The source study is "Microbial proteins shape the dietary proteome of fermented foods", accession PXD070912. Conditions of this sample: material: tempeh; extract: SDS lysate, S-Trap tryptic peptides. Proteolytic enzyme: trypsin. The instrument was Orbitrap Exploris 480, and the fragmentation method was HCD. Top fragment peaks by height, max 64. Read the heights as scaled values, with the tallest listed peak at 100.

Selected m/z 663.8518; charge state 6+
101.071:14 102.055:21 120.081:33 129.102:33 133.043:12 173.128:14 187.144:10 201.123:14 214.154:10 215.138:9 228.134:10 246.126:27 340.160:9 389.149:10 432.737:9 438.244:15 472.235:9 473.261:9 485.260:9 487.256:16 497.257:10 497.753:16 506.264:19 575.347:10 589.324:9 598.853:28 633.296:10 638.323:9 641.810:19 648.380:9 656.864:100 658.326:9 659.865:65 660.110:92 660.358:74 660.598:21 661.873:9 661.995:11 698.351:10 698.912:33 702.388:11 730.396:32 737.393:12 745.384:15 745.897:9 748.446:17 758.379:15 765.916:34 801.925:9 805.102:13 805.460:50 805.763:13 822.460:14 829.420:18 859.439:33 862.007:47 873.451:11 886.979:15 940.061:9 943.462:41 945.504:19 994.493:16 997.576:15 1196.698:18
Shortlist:
#1 FRLPEDANPNQISC(cam)TLENGVLNVTVPKVEKKPENK, 90%
Chemical formula: C173H285N49O56S
Theoretical neutral mass: 3977.0681 Da
Mass error: -0.2 ppm
Bond coverage: 13 of 34
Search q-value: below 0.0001
Order not fixed by the main ion series: F1-D6, P9-Q11, S13-N18, G19-V20, P26-K31, P32-K35
Fragment ions: imm(Q) at 101.07, imm(E) at 102.06, imm(F) at 120.08, y1-H2O at 129.10, imm(C(cam)) at 133.04, int PNQ at 340.16, b8(2+) at 472.24, y4 at 487.26, y10(2+) at 598.85, b11-NH3(2+) at 633.30, b11(2+) at 641.81, y11(2+) at 648.38, b12(2+) at 698.35, y12(2+) at 698.91, y13(2+) at 748.45, b6 at 758.38, y14(2+) at 805.46, b7 at 829.42, y15(2+) at 862.01, y17(2+) at 940.06, b8 at 943.46, y10 at 1196.70